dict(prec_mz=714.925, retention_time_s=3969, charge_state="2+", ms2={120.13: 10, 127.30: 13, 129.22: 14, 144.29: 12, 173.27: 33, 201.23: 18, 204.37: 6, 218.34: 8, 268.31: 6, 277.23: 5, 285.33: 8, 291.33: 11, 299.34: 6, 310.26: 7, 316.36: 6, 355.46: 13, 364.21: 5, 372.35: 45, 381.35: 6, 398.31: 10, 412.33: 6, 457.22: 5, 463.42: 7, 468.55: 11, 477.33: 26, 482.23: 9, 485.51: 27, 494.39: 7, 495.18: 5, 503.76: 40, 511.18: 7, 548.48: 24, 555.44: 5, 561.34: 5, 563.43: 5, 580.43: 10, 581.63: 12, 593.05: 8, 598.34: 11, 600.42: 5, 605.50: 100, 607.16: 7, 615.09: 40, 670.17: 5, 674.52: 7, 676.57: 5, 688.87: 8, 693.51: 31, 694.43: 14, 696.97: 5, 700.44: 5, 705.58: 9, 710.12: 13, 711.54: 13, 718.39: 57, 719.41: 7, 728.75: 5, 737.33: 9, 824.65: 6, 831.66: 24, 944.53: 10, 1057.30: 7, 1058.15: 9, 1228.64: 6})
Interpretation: unidentified

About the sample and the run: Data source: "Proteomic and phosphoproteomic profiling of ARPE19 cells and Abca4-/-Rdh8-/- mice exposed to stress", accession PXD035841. The study's record names Homo sapiens and Mus musculus. Recorded for this sample: genotype: Abca4-/-Rdh8-/- double knockout; material: retina. Proteins were proteolysed with trypsin. Precursors were fragmented using HCD; instrument: Orbitrap Fusion Lumos. Expect fragment mass errors of up to 0.5 m/z.